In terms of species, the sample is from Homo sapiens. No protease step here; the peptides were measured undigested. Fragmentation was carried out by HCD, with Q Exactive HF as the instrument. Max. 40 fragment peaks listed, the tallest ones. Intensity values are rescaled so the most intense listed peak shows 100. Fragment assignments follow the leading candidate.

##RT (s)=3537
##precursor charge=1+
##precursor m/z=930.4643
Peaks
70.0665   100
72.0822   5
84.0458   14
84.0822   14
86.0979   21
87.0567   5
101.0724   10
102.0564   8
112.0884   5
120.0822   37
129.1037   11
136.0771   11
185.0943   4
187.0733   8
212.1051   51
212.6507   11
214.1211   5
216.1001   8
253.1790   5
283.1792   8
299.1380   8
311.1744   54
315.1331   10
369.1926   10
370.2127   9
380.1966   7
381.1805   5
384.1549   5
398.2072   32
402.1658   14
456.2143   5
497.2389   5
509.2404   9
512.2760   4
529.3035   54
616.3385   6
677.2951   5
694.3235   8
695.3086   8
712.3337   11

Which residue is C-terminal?
That is leucine or isoleucine (L/I).

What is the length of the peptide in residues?
Number of residues: 9.

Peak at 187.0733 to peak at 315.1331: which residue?
Spacing 128.0598 -> glutamine (Q), residue mass 128.0586.

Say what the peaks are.
y5: 529.30
y6: 616.34
b2: 187.07
b3: 315.13
b4: 402.17
b7: 712.33
y5-17: 512.28
b4-18: 384.15
b7-18: 694.32
b7-17: 695.31
SP internal: 185.09
PN internal: 212.11
NV internal: 214.12
QS internal: 216.10
SPN internal: 299.14
PNV internal: 311.17
SPNV internal: 398.21
P immonium: 70.07
V immonium: 72.08
E-18 immonium: 84.05
L/I immonium: 86.10
N immonium: 87.06
Q immonium: 101.07
E immonium: 102.06

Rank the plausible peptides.
GEQSPNVSL (99%)

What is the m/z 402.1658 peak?
At m/z 402.1658 the ion is b4, which denotes the first 4 residues (GEQS), charge 1+.

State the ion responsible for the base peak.
What appears at m/z 70.0665 is P immonium, namely the immonium ion of proline.